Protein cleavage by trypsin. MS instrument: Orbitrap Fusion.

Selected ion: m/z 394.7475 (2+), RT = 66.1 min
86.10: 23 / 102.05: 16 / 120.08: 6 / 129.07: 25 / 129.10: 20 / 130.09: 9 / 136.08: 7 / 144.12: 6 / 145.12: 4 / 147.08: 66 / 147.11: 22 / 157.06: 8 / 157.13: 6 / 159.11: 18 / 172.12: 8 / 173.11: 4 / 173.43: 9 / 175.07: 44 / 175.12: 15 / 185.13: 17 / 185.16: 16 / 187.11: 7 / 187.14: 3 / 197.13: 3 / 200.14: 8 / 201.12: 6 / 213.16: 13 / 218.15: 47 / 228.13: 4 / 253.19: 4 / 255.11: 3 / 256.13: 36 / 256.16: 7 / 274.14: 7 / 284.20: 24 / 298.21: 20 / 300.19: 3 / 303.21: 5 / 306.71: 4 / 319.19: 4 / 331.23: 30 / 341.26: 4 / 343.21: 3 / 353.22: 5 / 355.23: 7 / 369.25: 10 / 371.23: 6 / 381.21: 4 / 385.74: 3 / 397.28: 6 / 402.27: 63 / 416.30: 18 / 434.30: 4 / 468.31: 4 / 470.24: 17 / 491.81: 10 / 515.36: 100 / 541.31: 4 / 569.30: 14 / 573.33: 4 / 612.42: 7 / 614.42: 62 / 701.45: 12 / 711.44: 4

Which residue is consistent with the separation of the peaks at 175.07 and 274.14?
The separation is 99.07, consistent with valine (V) at residue mass 99.07.

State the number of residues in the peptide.
Length: 8 residues.

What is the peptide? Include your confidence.
* SSVLALAK (firm)

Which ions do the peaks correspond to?
86.10 L/I immonium
129.10 y(1)-H2O
130.09 y(1)-NH3
147.08 a(2)
147.11 y(1)
157.06 b(2)-H2O
157.13 LA-CO internal
159.11 SV-CO internal
175.07 b(2)
185.13 LA internal
185.16 VL-CO internal
187.11 SV internal
200.14 y(2)-H2O
201.12 y(2)-NH3
213.16 VL internal
218.15 y(2)
256.13 b(3)-H2O
256.16 ALA internal
274.14 b(3)
284.20 VLA internal
298.21 LAL internal
300.19 SVL internal
331.23 y(3)
369.25 LALA internal
371.23 SVLA internal
385.74 precursor-H2O^2+
397.28 VLAL internal
402.27 y(4)
515.36 y(5)
614.42 y(6)
701.45 y(7)